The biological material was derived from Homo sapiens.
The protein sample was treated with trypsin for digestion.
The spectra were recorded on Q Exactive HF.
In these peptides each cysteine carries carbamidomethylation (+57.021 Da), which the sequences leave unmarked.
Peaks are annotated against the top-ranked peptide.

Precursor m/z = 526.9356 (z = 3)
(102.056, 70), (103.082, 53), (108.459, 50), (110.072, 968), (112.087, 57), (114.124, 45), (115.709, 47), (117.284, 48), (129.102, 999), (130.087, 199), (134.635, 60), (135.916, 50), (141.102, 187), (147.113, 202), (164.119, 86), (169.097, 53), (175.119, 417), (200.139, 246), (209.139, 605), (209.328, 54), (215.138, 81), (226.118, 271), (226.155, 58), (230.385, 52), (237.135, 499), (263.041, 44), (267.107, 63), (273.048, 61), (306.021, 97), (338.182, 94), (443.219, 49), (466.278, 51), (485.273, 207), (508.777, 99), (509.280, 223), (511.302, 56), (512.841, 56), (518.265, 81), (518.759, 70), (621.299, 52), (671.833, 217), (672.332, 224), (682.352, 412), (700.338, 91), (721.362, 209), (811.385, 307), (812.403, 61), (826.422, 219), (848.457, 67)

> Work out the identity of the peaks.
175.119 -> y1; 466.278 -> y3; 682.352 -> y5; 811.385 -> y6; 671.833 -> y11^2+; 721.362 -> y12^2+; 237.135 -> b2; 338.182 -> b3; 621.299 -> b11^2+; 518.265 -> y8-H2O^2+; 518.759 -> y8-NH3^2+; 209.139 -> a2; 102.056 -> immonium E; 110.072 -> immonium H; 112.087 -> immonium R-NH3; 672.332 -> y11^2+ M+1

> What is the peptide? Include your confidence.
HVTSTNKESEKYR [very high]

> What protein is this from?
Tubulointerstitial nephritis antigen (TINAG, Q9UJW2), residues 394 to 406.